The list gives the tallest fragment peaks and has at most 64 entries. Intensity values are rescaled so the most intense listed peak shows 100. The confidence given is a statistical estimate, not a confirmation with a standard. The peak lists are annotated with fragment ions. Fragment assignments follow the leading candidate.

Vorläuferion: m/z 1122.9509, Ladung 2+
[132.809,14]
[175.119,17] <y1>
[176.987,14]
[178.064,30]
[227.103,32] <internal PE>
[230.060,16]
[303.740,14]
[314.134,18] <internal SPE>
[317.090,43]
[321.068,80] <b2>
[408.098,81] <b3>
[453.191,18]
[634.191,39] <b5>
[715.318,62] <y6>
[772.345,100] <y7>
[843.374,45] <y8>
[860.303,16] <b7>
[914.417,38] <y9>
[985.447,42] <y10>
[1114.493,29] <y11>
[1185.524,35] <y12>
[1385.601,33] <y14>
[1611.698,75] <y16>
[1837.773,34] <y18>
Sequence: C[Carbamidomethyl]C[Carbamidomethyl]SPEPEAEAEAAAGPGPC[Carbamidomethyl]ER
Assignment confidence: 99%
Mass error: -0.4 ppm | Share of listed intensity explained: 84% | Bond coverage: 12 of 20 | From protein: Sequestosome-1 (SQSTM1, Q13501) | Position in protein: 26-46 | Organism: Homo sapiens | Observed mass: 2243.887 Da | Cleavage: one end was not made by the enzyme | Order not fixed by the main ion series: P4-E5, P6-E7, A8-E9, P16-E20

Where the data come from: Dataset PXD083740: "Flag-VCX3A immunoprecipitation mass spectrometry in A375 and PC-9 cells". In terms of species, the sample is from Homo sapiens. Sample conditions: material: nuclear extract; genotype: doxycycline-inducible 3xFlag-VCX3A; extract: anti-Flag immunoprecipitate. Cleavage enzyme: trypsin. The spectra come from Q Exactive HF, and fragmentation was by HCD.